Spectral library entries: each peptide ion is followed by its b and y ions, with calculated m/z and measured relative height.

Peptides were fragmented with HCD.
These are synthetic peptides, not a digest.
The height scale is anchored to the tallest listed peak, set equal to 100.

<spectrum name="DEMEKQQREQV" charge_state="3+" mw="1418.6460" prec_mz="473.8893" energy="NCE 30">
<mz_array>118.086 245.077 246.145 376.117 458.254 522.775 531.289 587.761 588.296 651.791 652.817 659.347 787.406 915.501</mz_array>
<intensity_array>5 38 1 2 18 24 5 4 100 7 6 7 8 3</intensity_array>
<annotation>"y1" "b2" "y2" "b3" "y7^2" "y8^2" "y4" "b9^2" "y9^2" "b10^2" "y10^2" "y5" "y6" "y7"</annotation>
</spectrum>

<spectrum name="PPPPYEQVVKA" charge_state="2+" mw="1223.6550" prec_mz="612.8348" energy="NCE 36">
<mz_array>195.113 218.150 317.218 467.256 515.782 552.282 564.308 681.324 809.383 836.451 908.451 933.504 1007.520 1030.557 1127.609</mz_array>
<intensity_array>33 100 22 16 61 23 43 25 60 9 69 41 34 94 22</intensity_array>
<annotation>"b2" "y2" "y3" "y8^2" "y9^2" "b5" "y10^2" "b6" "b7" "y7" "b8" "y8" "b9" "y9" "y10"</annotation>
</spectrum>

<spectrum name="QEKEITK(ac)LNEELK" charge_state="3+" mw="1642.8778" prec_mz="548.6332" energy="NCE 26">
<mz_array>147.113 258.108 260.197 316.666 365.193 373.208 389.239 450.245 458.261 506.787 508.785 515.246 518.282 628.330 632.325 692.851 693.896 729.378 745.409 749.393 758.417 899.483 915.515 1012.567 1016.562 1129.646</mz_array>
<intensity_array>17 3 21 3 1 12 7 18 21 4 19 1 17 11 100 4 17 25 100 5 12 7 30 1 6 2</intensity_array>
<annotation>"y1" "b2" "y2" "y5^2" "b6^2" "y6^2" "y3" "b7^2" "y7^2" "b8^2" "y8^2" "b4" "y4" "b5" "y5" "b11^2" "y11^2" "b6" "y6" "b12^2" "y12^2" "b7" "y7" "b8" "y8" "y9"</annotation>
</spectrum>

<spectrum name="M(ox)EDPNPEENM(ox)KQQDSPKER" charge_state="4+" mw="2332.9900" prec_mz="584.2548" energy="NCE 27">
<mz_array>175.119 265.158 277.085 308.674 392.112 459.558 489.165 502.572 529.309 545.586 558.294 577.937 603.208 615.951 631.812 648.302 686.645 688.833 729.659 731.368 753.354 817.876 866.402 923.423</mz_array>
<intensity_array>2 2 22 11 29 3 2 6 5 3 3 63 14 11 5 100 49 9 6 3 17 3 29 3</intensity_array>
<annotation>"y1" "y4^2" "b2" "y5^2" "b3" "y11^3" "b4" "y12^3" "y4" "y13^3" "y9^2" "y14^3" "b5" "y15^3" "y10^2" "y16^3" "y17^3" "y11^2" "y18^3" "y6" "y12^2" "y13^2" "y14^2" "y15^2"</annotation>
</spectrum>

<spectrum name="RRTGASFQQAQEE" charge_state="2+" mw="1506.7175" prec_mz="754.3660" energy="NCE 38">
<mz_array>148.060 277.103 313.210 315.178 388.712 405.162 452.741 516.770 542.316 552.289 616.318 680.839 776.416 904.475 1032.533 1103.570</mz_array>
<intensity_array>53 23 10 6 25 9 61 100 6 65 61 60 21 22 13 12</intensity_array>
<annotation>"y1" "y2" "b2" "b6^2" "b7^2" "y3" "b8^2" "b9^2" "b5" "b10^2" "b11^2" "b12^2" "b7" "b8" "b9" "b10"</annotation>
</spectrum>

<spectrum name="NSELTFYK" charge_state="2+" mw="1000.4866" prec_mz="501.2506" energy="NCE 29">
<mz_array>147.113 202.082 310.176 331.125 336.192 457.245 558.292 671.376 800.419 887.451</mz_array>
<intensity_array>57 44 52 18 2 58 91 100 76 42</intensity_array>
<annotation>"y1" "b2" "y2" "b3" "y5^2" "y3" "y4" "y5" "y6" "y7"</annotation>
</spectrum>

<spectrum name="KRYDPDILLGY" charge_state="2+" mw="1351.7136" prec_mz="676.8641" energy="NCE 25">
<mz_array>182.081 239.103 285.203 352.187 388.190 444.732 465.271 501.274 557.816 563.294 578.355 586.327 775.373 790.435 888.457 1001.541 1114.625 1171.647</mz_array>
<intensity_array>20 28 1 26 8 41 6 100 62 21 1 20 7 4 17 33 7 3</intensity_array>
<annotation>"y1" "y2" "b2" "y3" "b6^2" "b7^2" "y4" "b8^2" "b9^2" "b4" "y5" "b10^2" "b6" "y7" "b7" "b8" "b9" "b10"</annotation>
</spectrum>